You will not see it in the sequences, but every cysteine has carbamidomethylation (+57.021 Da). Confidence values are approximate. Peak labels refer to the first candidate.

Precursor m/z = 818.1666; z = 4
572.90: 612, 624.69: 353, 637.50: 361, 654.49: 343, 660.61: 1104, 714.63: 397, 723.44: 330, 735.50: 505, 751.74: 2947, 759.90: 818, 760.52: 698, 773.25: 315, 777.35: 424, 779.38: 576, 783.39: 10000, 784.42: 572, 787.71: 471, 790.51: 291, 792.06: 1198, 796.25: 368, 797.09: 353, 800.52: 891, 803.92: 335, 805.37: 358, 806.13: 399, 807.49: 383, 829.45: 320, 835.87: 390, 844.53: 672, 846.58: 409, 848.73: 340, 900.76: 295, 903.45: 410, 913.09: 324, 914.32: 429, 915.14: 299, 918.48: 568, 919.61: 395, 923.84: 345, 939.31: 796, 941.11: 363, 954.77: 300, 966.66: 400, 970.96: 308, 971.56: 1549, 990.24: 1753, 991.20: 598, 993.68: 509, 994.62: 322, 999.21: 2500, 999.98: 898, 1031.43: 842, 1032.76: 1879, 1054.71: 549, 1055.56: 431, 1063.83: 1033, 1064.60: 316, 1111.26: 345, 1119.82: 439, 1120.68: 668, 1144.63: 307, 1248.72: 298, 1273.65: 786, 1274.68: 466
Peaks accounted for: {"783.39": "b14-H2O++", "790.51": "b7+", "792.06": "b14++", "903.45": "y8+", "918.48": "b8+", "919.61": "b8+ M+1", "990.24": "y17-H2O++", "999.21": "y17++", "1031.43": "b9+", "1063.83": "y18++", "1144.63": "b10+", "1273.65": "b11+", "1274.68": "b11+ M+1"}
Possible peptides:
#1 IGLEEFTQILEPVLLEYYDTGNTEEVVR (confidence 90%)
Chemical formula: C148H229N33O50
Theoretical neutral mass: 3268.6391 Da
Bonds covered: 7 of 27
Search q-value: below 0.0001
Order taken from the database: I1-T7, P12-L14, L15-T20, G21-R28

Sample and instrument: Sample organism: Magallana gigas. Protein digestion was performed with trypsin. The fragment scans are low resolution (about ±0.5 m/z).